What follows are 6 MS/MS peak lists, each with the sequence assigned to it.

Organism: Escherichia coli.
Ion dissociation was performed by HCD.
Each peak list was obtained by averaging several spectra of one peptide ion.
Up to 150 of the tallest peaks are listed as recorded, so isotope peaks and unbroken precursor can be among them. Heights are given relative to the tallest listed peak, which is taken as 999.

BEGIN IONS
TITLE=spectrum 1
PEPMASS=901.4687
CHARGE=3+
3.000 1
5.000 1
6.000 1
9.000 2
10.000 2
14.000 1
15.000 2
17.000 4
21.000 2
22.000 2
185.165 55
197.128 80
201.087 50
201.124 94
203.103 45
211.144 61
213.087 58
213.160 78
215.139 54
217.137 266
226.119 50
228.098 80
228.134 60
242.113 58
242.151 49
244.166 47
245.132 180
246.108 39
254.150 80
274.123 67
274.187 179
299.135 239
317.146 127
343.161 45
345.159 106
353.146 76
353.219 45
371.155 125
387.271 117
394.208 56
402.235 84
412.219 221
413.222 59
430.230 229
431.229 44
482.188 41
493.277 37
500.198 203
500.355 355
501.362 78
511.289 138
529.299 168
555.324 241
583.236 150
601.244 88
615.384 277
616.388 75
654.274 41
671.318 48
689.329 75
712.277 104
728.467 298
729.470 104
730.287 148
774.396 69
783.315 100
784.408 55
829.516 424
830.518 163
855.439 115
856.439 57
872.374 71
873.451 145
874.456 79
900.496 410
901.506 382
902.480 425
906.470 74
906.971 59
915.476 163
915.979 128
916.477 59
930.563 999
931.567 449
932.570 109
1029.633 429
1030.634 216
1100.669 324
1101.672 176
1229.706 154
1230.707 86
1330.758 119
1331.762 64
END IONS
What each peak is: 274.187 y2 +VR; 387.271 y3 +L; 500.355 y4 +L; 615.384 y5 +D; 728.467 y6 +I; 829.516 y7 +T; 930.563 y8 +T; 1029.633 y9 +V; 1100.669 y10 +A; 1229.706 y11 +E; 1330.758 y12 +T; 915.476 y17²⁺; 246.108 b3 +SAS; 317.146 b4 +A; 430.230 b5 +L; 529.299 b6 +V; 689.329 b7 +C(cam); 873.451 b9 +LA; 906.470 y17-H2O²⁺; 228.098 b3-H2O; 299.135 b4-H2O; 412.219 b5-H2O; 511.289 b6-H2O; 671.318 b7-H2O; 784.408 b8-H2O; 855.439 b9-H2O; 402.235 a5; 185.165 int(LV-CO); 197.128 int(TI-H2O); 201.087 int(EA); 201.124 int(VT); 203.103 int(TT); 213.160 int(LV); 215.139 int(TI); 226.119 int(APG); 242.113 int(PGS); 274.123 int(C(cam)L); 345.159 int(C(cam)LA); 371.155 int(PGSE); 500.198 int(PGSEE); 601.244 int(PGSEET); 413.222 b5-H2O isotope; 431.229 b5 isotope; 501.362 y4 isotope; 616.388 y5 isotope; 729.470 y6 isotope; 830.518 y7 isotope; 856.439 b9-H2O isotope; 874.456 b9 isotope; 906.971 y17-H2O²⁺ isotope; 915.979 y17²⁺ isotope; 916.477 y17²⁺ 2nd isotope; 931.567 y8 isotope; 932.570 y8 2nd isotope; 1030.634 y9 isotope; 1101.672 y10 isotope; 1230.707 y11 isotope; 1331.762 y12 isotope
Match: SASALVC(cam)LAPGSEETEAVTTIDLLVR, probability 99%
Formula: C115H196N30O42S
Intensity explained: 73%
Organism: Escherichia coli

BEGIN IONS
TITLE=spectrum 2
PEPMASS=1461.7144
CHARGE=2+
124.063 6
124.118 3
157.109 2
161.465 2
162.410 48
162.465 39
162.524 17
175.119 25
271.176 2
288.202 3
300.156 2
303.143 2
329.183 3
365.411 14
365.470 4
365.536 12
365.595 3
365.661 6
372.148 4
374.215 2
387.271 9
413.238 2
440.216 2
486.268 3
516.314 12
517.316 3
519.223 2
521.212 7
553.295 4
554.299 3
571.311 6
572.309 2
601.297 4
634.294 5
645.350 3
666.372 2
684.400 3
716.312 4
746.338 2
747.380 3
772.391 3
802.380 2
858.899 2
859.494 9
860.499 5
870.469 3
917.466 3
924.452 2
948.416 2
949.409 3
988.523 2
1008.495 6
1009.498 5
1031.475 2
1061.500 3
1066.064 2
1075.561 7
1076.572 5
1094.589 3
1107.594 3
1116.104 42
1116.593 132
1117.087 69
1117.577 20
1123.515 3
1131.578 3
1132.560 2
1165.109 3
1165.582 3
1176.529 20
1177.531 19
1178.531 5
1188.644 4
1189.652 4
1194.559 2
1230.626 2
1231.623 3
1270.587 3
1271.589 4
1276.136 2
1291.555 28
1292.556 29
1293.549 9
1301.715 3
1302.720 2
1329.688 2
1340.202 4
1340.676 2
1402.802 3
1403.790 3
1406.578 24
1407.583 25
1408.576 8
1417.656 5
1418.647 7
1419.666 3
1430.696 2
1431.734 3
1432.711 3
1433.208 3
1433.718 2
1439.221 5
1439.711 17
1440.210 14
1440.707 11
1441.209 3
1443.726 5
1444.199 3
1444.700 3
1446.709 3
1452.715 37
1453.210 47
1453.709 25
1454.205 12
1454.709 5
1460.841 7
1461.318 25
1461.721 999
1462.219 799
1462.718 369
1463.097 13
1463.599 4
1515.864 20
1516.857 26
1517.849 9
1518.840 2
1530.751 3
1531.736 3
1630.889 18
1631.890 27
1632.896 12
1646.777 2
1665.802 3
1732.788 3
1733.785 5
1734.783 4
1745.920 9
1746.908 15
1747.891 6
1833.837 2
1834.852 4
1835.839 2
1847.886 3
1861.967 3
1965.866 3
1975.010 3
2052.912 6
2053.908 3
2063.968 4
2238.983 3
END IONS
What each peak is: 175.119 y1 +R; 288.202 y2 +L; 387.271 y3 +V; 516.314 y4 +E; 645.350 y5 +E; 859.494 y7 +TL; 988.523 y8 +E; 1075.561 y9 +S; 1188.644 y10 +L; 1301.715 y11 +L; 1402.802 y12 +T; 1515.864 y13 +L; 1630.889 y14 +D; 1745.920 y15 +D; 1116.104 y19²⁺; 949.409 b8; 1292.556 b11 +IDD; 1407.583 b12 +D; 1847.886 b16; 924.452 b16²⁺; 2063.968 b18 +SE; 157.109 y1-H2O; 271.176 y2-NH3; 1107.594 y19-NH3²⁺; 1165.109 y20-NH3²⁺; 858.899 b15-H2O²⁺; 1452.715 precursor-H2O²⁺; 1461.721 precursor²⁺; 486.268 int(DTRI); 517.316 y4 isotope; 860.499 y7 isotope; 1076.572 y9 isotope; 1189.652 y10 isotope; 1293.549 b11 isotope; 1302.720 y11 isotope; 1403.790 y12 isotope; 1408.576 b12 isotope; 1453.210 precursor-H2O²⁺ isotope; 1453.709 precursor-H2O²⁺ 2nd isotope; 1454.205 precursor-H2O²⁺ 3rd isotope; 1462.219 precursor²⁺ isotope; 1462.718 precursor²⁺ 2nd isotope; 1516.857 y13 isotope; 1517.849 y13 2nd isotope; 1518.840 y13 3rd isotope; 1631.890 y14 isotope; 1632.896 y14 2nd isotope; 1746.908 y15 isotope; 1747.891 y15 2nd isotope
Match: (ac)-SN(deam)QFGDTRIDDDLTLLSETLEEVLR, probability 98%
Formula: C124H200N32O49
Intensity explained: 77%
Organism: Escherichia coli

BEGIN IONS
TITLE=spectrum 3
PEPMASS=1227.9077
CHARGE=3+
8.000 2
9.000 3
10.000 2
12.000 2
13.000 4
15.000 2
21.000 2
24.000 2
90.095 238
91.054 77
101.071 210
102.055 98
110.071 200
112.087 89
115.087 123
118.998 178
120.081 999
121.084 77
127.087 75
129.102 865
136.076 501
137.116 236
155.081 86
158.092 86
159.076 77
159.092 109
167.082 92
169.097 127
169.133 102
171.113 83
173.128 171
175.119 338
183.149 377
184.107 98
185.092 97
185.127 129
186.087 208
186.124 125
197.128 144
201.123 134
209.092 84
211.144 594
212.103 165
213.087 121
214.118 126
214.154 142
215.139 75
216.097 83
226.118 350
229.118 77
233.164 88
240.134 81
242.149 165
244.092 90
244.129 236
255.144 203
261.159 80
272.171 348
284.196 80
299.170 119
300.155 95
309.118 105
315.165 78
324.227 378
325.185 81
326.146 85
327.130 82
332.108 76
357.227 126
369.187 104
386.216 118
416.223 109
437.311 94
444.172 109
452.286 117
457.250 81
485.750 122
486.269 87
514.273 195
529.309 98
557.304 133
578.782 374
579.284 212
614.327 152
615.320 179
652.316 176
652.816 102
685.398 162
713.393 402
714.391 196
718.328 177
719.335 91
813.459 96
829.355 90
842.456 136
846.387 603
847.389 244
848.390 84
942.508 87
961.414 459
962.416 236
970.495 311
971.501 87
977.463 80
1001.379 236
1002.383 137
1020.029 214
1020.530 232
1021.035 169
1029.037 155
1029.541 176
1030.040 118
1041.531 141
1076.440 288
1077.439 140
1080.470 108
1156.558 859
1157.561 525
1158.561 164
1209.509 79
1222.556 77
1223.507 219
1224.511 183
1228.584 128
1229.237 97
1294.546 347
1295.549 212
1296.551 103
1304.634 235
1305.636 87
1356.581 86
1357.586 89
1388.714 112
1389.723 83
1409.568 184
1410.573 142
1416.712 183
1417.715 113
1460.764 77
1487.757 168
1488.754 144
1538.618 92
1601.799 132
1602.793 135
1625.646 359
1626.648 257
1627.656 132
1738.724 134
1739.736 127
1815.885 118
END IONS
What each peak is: 175.119 y1 +R; 272.171 y2 +P; 386.216 y3 +N; 457.250 y4 +A; 514.273 y5 +G; 615.320 y6 +T; 718.328 y7 +C; 846.387 y8 +Q; 961.414 y9 +D; 1076.440 y10 +D; 1223.507 y11 +F; 1294.546 y12 +A; 1409.568 y13 +D; 1538.618 y14 +E; 1625.646 y15 +S; 1738.724 y16 +L; 201.123 b2 +SI; 357.227 b3 +R; 486.269 b4 +E; 557.304 b5 +A; 614.327 b6 +G; 713.393 b7 +V; 970.495 b9 +QE; 485.750 b9²⁺; 1041.531 b10 +A; 1156.558 b11 +D; 578.782 b11²⁺; 652.316 b12²⁺ +F; 1416.712 b13 +L; 1487.757 b14 +A; 1601.799 b15 +N; 1815.885 b17 +VD; 1029.037 b19²⁺ +KL; 158.092 y1-NH3; 255.144 y2-NH3; 369.187 y3-NH3; 829.355 y8-NH3; 1020.029 b19-H2O²⁺; 173.128 a2; 529.309 a5; 685.398 a7; 942.508 a9; 1388.714 a13; 159.076 int(TG); 184.107 int(NP-CO); 185.127 int(LA); 186.087 int(AN); 186.124 int(NV-CO); 212.103 int(NP); 214.118 int(NV); 216.097 int(DQ-CO); 233.164 int(FL-CO); 244.092 int(DQ); 244.129 int(DK); 261.159 int(FL); 299.170 int(LAN); 332.108 int(SED); 444.172 int(QEAD); 101.071 immonium Q; 102.055 immonium E; 112.087 immonium R-NH3; 120.081 immonium F; 121.084 immonium F isotope; 579.284 b11²⁺ isotope; 652.816 b12²⁺ isotope; 714.391 b7 isotope; 719.335 y7 isotope; 847.389 y8 isotope; 848.390 y8 2nd isotope; 962.416 y9 isotope; 971.501 b9 isotope; 1020.530 b19-H2O²⁺ isotope; 1021.035 b19-H2O²⁺ 2nd isotope; 1029.541 b19²⁺ isotope; 1030.040 b19²⁺ 2nd isotope; 1077.439 y10 isotope; 1157.561 b11 isotope; 1158.561 b11 2nd isotope; 1224.511 y11 isotope; 1295.549 y12 isotope; 1296.551 y12 2nd isotope; 1389.723 a13 isotope; 1410.573 y13 isotope; 1417.715 b13 isotope; 1488.754 b14 isotope; 1602.793 b15 isotope; 1626.648 y15 isotope; 1627.656 y15 2nd isotope; 1739.736 y16 isotope
Match: SIREAGVQEADFLANVDKLSEDAFDDQCTGANPR, probability 99%
Formula: C154H241N45O58S
Intensity explained: 67%
Organism: Escherichia coli

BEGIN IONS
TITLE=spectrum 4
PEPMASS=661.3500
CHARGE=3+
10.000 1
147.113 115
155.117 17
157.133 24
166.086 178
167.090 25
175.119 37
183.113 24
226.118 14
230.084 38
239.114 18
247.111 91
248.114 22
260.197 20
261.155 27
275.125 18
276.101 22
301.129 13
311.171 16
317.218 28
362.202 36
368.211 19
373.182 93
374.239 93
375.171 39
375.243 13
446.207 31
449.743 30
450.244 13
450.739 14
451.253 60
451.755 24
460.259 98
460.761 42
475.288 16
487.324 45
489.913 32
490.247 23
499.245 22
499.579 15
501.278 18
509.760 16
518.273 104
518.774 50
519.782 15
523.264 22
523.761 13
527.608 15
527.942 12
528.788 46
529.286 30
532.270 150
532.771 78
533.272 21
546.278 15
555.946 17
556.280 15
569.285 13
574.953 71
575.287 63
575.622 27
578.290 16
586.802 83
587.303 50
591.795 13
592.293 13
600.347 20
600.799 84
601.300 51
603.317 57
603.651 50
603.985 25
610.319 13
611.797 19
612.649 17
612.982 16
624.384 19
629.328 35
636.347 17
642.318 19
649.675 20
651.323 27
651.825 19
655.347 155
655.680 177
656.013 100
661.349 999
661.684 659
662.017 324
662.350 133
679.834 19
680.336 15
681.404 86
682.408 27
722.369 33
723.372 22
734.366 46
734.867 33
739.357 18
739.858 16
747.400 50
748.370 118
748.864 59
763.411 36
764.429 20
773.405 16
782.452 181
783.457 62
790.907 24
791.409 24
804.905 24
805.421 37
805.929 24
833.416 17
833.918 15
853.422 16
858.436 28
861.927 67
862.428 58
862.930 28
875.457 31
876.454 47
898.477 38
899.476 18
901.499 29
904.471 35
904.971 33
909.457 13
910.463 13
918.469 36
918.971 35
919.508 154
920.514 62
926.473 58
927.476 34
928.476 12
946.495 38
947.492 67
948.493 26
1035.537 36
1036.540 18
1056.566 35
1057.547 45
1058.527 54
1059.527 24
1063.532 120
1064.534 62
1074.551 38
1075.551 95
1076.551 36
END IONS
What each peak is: 147.113 y1 +K; 260.197 y2 +I; 317.218 y3 +G; 374.239 y4 +G; 487.324 y5 +I; 624.384 y6 +H; 681.404 y7 +G; 782.452 y8 +T; 919.508 y9 +H; 460.259 y9²⁺; 1056.566 y10 +H; 528.788 y10²⁺; 610.319 y11²⁺ +Y; 373.182 b3 +RTD; 501.278 b4 +K; 600.347 b5 +V; 763.411 b6 +Y; 926.473 b7 +Y; 1063.532 b8 +H; 532.270 b8²⁺; 600.799 b9²⁺ +H; 651.323 b10²⁺ +T; 679.834 b11²⁺ +G; 748.370 b12²⁺ +H; 804.905 b13²⁺ +I; 833.416 b14²⁺ +G; 861.927 b15²⁺ +G; 918.469 b16²⁺ +I; 901.499 y9-H2O; 451.253 y9-H2O²⁺; 904.471 y16-H2O²⁺; 523.264 b8-H2O²⁺; 591.795 b9-H2O²⁺; 642.318 b10-H2O²⁺; 739.357 b12-H2O²⁺; 898.477 a7; 1035.537 a8; 655.347 precursor-H2O³⁺; 661.349 precursor³⁺; 239.114 int(HT); 275.125 int(HH); 301.129 int(YH); 375.243 y4 isotope; 451.755 y9-H2O²⁺ isotope; 460.761 y9²⁺ isotope; 523.761 b8-H2O²⁺ isotope; 529.286 y10²⁺ isotope; 532.771 b8²⁺ isotope; 533.272 b8²⁺ 2nd isotope; 592.293 b9-H2O²⁺ isotope; 601.300 b9²⁺ isotope; 651.825 b10²⁺ isotope; 655.680 precursor-H2O³⁺ isotope; 656.013 precursor-H2O³⁺ 2nd isotope; 661.684 precursor³⁺ isotope; 662.017 precursor³⁺ 2nd isotope; 662.350 precursor³⁺ 3rd isotope; 680.336 b11²⁺ isotope; 682.408 y7 isotope; 739.858 b12-H2O²⁺ isotope; 748.864 b12²⁺ isotope; 783.457 y8 isotope; 805.421 b13²⁺ isotope; 805.929 b13²⁺ 2nd isotope; 833.918 b14²⁺ isotope; 862.428 b15²⁺ isotope; 862.930 b15²⁺ 2nd isotope; 899.476 a7 isotope; 904.971 y16-H2O²⁺ isotope; 918.971 b16²⁺ isotope; 920.514 y9 isotope; 927.476 b7 isotope; 928.476 b7 2nd isotope; 1036.540 a8 isotope; 1064.534 b8 isotope
Match: RTDKVYYHHTGHIGGIK, probability 99%
Formula: C89H136N28O24
Intensity explained: 69%
Organism: Escherichia coli

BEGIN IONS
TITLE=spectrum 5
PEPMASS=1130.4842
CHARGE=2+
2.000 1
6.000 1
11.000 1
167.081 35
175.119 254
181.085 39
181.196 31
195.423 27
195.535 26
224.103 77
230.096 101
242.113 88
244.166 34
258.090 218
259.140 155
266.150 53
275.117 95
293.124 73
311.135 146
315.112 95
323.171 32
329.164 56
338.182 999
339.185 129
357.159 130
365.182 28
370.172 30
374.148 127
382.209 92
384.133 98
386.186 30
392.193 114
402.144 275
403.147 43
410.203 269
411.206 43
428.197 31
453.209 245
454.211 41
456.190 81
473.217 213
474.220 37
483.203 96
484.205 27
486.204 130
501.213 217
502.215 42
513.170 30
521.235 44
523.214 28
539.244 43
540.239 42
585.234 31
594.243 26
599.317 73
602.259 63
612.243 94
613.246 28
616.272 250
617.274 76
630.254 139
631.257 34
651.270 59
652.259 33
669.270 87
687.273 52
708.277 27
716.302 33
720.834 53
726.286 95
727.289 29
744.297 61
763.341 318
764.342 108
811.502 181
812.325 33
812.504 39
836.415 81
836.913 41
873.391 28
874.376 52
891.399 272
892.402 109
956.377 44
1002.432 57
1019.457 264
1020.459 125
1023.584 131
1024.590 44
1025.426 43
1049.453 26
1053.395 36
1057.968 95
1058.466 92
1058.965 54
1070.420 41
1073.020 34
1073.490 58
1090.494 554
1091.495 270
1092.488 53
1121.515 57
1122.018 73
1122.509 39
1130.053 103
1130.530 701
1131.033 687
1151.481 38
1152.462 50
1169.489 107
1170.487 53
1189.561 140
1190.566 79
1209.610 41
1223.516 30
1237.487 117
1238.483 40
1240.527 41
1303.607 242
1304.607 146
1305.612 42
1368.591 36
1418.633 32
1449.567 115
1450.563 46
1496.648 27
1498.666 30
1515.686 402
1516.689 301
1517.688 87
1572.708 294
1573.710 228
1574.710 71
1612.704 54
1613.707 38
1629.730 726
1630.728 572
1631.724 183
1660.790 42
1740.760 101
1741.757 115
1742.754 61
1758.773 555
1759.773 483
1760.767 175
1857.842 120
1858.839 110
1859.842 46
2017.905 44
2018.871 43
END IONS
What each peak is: 175.119 y1 +R; 338.182 y2 +Y; 453.209 y3 +D; 616.272 y4 +Y; 763.341 y5 +F; 891.399 y6 +Q; 1019.457 y7 +Q; 1090.494 y8 +A; 1189.561 y9 +V; 242.113 b3 +SGP; 402.144 b4 +C(cam); 501.213 b5 +V; 630.254 b6 +E; 687.273 b7 +G; 744.297 b8 +G; 956.377 b10 +PD; 873.391 y6-H2O; 874.376 y6-NH3; 1002.432 y7-NH3; 1498.666 y12-H2O; 1612.704 y14-H2O; 1049.453 y18-H2O²⁺; 224.103 b3-H2O; 384.133 b4-H2O; 483.203 b5-H2O; 612.243 b6-H2O; 669.270 b7-H2O; 726.286 b8-H2O; 1053.395 b11-H2O; 1152.462 b12-H2O; 374.148 a4; 473.217 a5; 602.259 a6; 716.302 a8; 230.096 int(PC(cam)-CO); 258.090 int(PC(cam)); 311.135 int(FY); 315.112 int(GPC(cam)); 357.159 int(PC(cam)V); 486.204 int(PC(cam)VE); 339.185 y2 isotope; 403.147 b4 isotope; 454.211 y3 isotope; 474.220 a5 isotope; 484.205 b5-H2O isotope; 502.215 b5 isotope; 613.246 b6-H2O isotope; 617.274 y4 isotope; 631.257 b6 isotope; 727.289 b8-H2O isotope; 764.342 y5 isotope; 892.402 y6 isotope; 1020.459 y7 isotope; 1091.495 y8 isotope; 1092.488 y8 2nd isotope; 1190.566 y9 isotope; 1613.707 y14-H2O isotope
Match: SGPC(cam)VEGGPDN(deam)VAQQFYDYR, probability 99%
Formula: C97H138N26O35S
Intensity explained: 42%
Organism: Escherichia coli

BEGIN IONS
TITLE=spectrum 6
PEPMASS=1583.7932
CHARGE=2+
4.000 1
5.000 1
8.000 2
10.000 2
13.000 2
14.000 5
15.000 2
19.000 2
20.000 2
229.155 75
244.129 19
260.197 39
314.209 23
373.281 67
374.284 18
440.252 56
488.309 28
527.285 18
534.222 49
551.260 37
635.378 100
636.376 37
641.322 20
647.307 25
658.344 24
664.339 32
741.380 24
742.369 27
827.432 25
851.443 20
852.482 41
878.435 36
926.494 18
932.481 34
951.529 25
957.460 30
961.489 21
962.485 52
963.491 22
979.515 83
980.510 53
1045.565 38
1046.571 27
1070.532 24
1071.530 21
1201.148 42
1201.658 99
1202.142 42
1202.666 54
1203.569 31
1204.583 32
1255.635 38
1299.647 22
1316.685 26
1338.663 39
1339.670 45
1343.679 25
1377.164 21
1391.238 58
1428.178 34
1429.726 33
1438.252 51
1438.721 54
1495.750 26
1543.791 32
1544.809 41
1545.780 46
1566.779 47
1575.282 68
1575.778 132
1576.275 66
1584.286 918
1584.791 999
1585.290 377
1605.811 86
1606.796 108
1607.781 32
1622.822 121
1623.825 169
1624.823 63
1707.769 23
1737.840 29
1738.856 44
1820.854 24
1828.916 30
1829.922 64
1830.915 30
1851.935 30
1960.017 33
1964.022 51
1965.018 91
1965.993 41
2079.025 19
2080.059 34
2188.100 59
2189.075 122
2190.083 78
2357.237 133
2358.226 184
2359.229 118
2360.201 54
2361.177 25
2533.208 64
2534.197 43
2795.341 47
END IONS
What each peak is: 260.197 y2 +LK; 373.281 y3 +I; 488.309 y4 +D; 635.378 y5 +F; 851.443 y7 +TD; 979.515 y8 +Q; 1338.663 y11 +PFD; 1622.822 y13 +QR; 1737.840 y14 +D; 1964.022 y16 +LL; 2079.025 y17 +D; 1204.583 y20²⁺ +SEL; 314.209 b3 +SLL; 658.344 b6 +TNE; 1203.569 b11; 1316.685 b12 +L; 1429.726 b13 +L; 1544.809 b14 +D; 1828.916 b16 +QR; 2188.100 b19 +PFD; 961.489 y8-H2O; 962.485 y8-NH3; 1605.811 y13-NH3; 641.322 b6-NH3; 741.380 b7-H2O; 742.369 b7-NH3; 957.460 b9-H2O; 1070.532 b10-H2O; 1299.647 b12-NH3; 1575.282 precursor-NH3²⁺; 374.284 y3 isotope; 636.376 y5 isotope; 963.491 y8-NH3 isotope; 980.510 y8 isotope; 1071.530 b10-H2O isotope; 1339.670 y11 isotope; 1575.778 precursor-NH3²⁺ isotope; 1576.275 precursor-NH3²⁺ 2nd isotope; 1606.796 y13-NH3 isotope; 1607.781 y13-NH3 2nd isotope; 1623.825 y13 isotope; 1624.823 y13 2nd isotope; 1738.856 y14 isotope; 1829.922 b16 isotope; 1830.915 b16 2nd isotope; 1965.018 y16 isotope; 1965.993 y16 2nd isotope; 2080.059 y17 isotope; 2189.075 b19 isotope; 2190.083 b19 2nd isotope
Match: SLLTNETSELDLLDQRPFDQTDFDILK, probability 99%
Formula: C139H220N34O50
Intensity explained: 37%
Organism: Escherichia coli